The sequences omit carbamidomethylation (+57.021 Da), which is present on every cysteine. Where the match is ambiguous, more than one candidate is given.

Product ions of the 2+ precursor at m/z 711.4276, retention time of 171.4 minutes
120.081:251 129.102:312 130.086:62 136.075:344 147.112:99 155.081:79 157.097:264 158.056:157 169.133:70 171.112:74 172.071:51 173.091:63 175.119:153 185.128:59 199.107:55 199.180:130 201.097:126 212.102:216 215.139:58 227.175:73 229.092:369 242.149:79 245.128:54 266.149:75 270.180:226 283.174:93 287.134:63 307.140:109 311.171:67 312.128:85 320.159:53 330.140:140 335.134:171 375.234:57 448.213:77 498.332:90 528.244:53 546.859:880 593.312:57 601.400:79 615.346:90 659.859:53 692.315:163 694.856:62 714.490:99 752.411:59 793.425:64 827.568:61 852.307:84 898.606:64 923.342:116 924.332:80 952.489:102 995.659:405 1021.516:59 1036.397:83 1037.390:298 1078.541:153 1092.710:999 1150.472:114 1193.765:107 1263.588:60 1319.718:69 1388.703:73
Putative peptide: [+43.0058]-GGATPPALLLLLSR
Match confidence: very strong
Competing matches: nothing close
Mods: carbamylation on the N-terminus; Chemical formula: C64H112N18O18; Calculated mass: 1420.8402 Da; Mass error: +0.3 ppm; Backbone bonds with an ion: 10 of 13
Matched peaks: y1 +R = 175.119; y3 +LS = 375.234; y5 +LL = 601.400; y6 +L = 714.490; y7 +L = 827.568; y8 +A = 898.606; y9 +P = 995.659; y9^2 = 498.332; y10 +P = 1092.710; y10^2 = 546.859; y11 +T = 1193.765; b2 +[+43.0058]-GG = 158.056; b3 +A = 229.092; b4 +T = 330.140; b4-18 = 312.128; a3 = 201.097; int(AT-18) = 155.081; int(TP-28) = 171.112; int(AT) = 173.091; int(AL) = 185.128; int(TP) = 199.107; int(LL-28) = 199.180; int(LL) = 227.175; int(PPA) = 266.149

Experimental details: The sample was prepared from Homo sapiens. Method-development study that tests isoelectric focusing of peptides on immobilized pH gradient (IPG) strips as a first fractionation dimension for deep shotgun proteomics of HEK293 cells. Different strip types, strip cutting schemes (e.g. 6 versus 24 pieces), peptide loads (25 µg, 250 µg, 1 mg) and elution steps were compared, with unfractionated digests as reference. Recorded for this sample: run type: fraction series; strain: HEK293; material: cells; dose: 1 mg peptide; fraction: 04. Cleavage enzyme: trypsin. Acquired with HCD fragmentation.